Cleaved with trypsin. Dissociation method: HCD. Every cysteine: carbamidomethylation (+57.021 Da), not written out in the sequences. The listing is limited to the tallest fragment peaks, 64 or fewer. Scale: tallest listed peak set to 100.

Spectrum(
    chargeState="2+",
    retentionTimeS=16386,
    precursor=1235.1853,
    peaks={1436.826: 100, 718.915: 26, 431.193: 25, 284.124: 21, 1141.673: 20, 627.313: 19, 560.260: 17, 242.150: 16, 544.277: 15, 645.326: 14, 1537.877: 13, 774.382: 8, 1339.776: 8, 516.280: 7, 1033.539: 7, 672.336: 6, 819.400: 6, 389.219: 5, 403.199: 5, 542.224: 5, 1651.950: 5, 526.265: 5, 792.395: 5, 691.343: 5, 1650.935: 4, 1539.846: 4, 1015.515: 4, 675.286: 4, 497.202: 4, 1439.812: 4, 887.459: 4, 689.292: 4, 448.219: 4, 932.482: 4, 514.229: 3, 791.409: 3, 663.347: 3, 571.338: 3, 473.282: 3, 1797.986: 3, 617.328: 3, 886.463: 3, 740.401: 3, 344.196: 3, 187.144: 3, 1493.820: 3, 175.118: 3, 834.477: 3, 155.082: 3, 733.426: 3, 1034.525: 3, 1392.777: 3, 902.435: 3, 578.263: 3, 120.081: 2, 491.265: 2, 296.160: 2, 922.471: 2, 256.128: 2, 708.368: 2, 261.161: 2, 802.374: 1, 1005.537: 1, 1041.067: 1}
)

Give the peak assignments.
175.12	y1+ +R
473.28	y4+ +ANI
733.43	y6+ +FL
834.48	y7+ +T
1141.67	y10+ +PPI
1339.78	y12+ +PT
1436.83	y13+ +P
718.92	y13++
1537.88	y14+ +T
1650.94	y15+ +L
1041.07	y19++
242.15	b2+ +IQ
389.22	b3+ +F
672.34	b6+ +PGE
819.40	b7+ +F
932.48	b8+ +L
1033.54	b9+ +T
526.27	b5-NH3+
802.37	b7-NH3+
1015.52	b9-H2O+
791.41	a7+
1005.54	a9+
155.08	int PG
261.16	int FL
284.12	int PGE
296.16	int TPP
431.19	int FPGE
544.28	int PGEFL
645.33	int PGEFLT
120.08	imm. F
1651.95	y15+ isotope

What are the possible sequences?
1. IQFPGEFLTPPTPPITFLANIR 0.99

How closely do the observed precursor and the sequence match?
The theoretical m/z is 1235.1807, which gives an error of +3.8 ppm.

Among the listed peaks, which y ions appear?
y1, y4, y6, y7, y10, y12, y13, y14, y15 and y19.

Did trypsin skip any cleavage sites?
None.

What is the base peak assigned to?
m/z 1436.826 is identified as y13+, representing the last 13 residues (PPTPPITFLANIR), charge 1+.